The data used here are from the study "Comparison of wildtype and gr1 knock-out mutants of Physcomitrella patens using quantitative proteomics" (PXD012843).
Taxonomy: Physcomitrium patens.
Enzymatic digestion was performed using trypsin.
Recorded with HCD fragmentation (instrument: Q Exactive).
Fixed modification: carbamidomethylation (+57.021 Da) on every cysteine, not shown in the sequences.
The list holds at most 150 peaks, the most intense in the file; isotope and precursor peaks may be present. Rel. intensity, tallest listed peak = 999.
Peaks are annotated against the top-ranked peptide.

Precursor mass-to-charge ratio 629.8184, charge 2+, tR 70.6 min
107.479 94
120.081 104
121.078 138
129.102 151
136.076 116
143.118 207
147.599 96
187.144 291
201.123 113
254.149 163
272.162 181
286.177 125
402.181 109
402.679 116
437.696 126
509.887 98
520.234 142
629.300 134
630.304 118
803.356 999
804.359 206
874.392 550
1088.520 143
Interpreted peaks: 520.234 -> y4, 803.356 -> y7, 402.181 -> y7^2, 874.392 -> y8, 437.696 -> y8^2, 1088.520 -> y10, 272.162 -> b3, 254.149 -> b3-H2O, 143.118 -> a2, 201.123 -> internal-VT, 286.177 -> internal-TIA, 804.359 -> y7 isotope
Candidate: AVTIAPADESER (highly likely, 90%)
PTMs: none | Theoretical neutral mass: 1257.6201 Da | Bond coverage: 5 of 11 | Protein: RRM domain-containing protein (LOC112295177, A9RML4) | Position in protein: 71-82 | Organism: Physcomitrium patens